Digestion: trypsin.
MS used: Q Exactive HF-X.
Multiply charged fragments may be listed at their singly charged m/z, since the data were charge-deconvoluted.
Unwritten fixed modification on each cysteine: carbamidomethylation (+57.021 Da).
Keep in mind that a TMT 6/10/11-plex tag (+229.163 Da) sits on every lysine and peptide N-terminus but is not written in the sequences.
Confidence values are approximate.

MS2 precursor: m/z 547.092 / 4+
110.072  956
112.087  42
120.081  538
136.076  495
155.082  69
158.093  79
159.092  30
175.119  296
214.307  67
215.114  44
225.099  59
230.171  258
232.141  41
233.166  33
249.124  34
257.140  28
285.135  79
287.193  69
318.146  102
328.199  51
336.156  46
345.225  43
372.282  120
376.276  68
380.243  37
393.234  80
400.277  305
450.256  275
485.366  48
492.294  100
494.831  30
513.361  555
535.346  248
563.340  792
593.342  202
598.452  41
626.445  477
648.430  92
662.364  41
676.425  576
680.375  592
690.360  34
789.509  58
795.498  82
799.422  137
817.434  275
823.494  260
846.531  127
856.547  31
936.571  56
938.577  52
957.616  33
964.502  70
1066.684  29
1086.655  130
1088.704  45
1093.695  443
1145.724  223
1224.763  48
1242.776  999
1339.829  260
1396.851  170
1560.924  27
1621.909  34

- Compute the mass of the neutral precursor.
  It is 2184.339 Da, since (m/z − 1.00728) × 4 gives that value.

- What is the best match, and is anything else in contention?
  GILLYGPPGTGKTLIAR [99%]

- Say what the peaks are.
  1242.78 -> y10 | 513.36 -> b3 | 136.08 -> imm Y | 626.45 -> b4 | 400.28 -> b2 | 175.12 -> y1 | 1339.83 -> y11 | 230.17 -> tag ion | 1145.72 -> y9 | 1396.85 -> y12 | 846.53 -> b6 | 372.28 -> a2 | 318.15 -> internal YGP | 158.09 -> y1-NH3 | 287.19 -> b1 | 789.51 -> b5 | 1224.76 -> y10-H2O | 485.37 -> a3 | 1088.70 -> y8 | 112.09 -> imm R-NH3 | 598.45 -> a4

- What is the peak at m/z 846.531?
  The peak at m/z 846.531 is the ion b6, which here means the first 6 residues (GILLYG), charge 1+.

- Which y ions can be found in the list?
  y1, y8, y9, y10, y11 and y12.